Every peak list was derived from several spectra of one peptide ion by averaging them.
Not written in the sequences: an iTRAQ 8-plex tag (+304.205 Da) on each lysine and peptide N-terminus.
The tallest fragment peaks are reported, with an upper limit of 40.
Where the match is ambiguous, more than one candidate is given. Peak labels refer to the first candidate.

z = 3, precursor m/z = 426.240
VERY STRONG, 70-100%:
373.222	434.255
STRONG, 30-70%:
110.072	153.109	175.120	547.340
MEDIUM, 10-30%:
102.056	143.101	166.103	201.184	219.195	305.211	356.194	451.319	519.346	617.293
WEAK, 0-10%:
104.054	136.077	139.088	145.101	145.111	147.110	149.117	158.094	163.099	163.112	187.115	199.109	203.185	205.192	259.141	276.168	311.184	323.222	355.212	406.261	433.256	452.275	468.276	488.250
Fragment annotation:
* 175.120 = y1
* 276.168 = y2
* 373.222 = y3
* 187.115 = y3²⁺
* 488.250 = y4
* 617.293 = y5
* 434.255 = b1
* 547.340 = b2
* 158.094 = y1-NH3
* 259.141 = y2-NH3
* 355.212 = y3-H2O
* 356.194 = y3-NH3
* 406.261 = a1
* 519.346 = a2
* 199.109 = internal-PT
* 102.056 = imm. E
* 305.211 = whole tag
Top hit: ELLEDPTR (confidence 99%)
Modifications: only the fixed ones | Chemical formula: C48[13C]7H93N14[15N]O19 | Monoisotopic mass: 1275.6977 Da | Cleavages seen: 7 of 7 | From protein: Dihydrolipoyllysine-residue succinyltransferase component of 2-oxoglutarate dehydrogenase complex (sucB, P0AFG6)

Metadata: organism=Escherichia coli. Precursor fragmentation: HCD.